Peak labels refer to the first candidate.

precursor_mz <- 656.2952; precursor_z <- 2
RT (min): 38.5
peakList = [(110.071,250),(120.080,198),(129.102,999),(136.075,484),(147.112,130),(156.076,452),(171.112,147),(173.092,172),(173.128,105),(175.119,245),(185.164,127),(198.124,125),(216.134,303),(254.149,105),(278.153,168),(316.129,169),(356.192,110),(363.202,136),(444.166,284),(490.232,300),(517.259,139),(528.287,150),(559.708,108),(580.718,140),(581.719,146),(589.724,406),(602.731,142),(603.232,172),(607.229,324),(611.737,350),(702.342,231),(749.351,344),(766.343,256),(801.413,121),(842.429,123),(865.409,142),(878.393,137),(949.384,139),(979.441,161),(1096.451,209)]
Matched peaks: 156.076 -> y1, 444.166 -> y4, 607.229 -> y5, 949.384 -> y8, 1096.451 -> y9, 216.134 -> b2, 363.202 -> b3, 198.124 -> b2-18, 490.232 -> int FDNL, 110.071 -> H immonium, 120.080 -> F immonium, 136.075 -> Y immonium
Match: SKFDNLYGCQH
How sure: firm
Modified residues: none
Formula: C57H82N16O18S
Precursor mass error: +3.4 ppm
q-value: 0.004
Observed mass: 1310.576 Da
Stretches of unproven order: S1-K2, D4-L6, G8-Q10

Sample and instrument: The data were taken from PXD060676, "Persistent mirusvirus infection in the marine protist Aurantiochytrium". Experimental condition: organism: Aurantiochytrium limacinum; strain: ATCC MYA-1381. Proteins were digested with trypsin. Instrument: Orbitrap Fusion Lumos, HCD.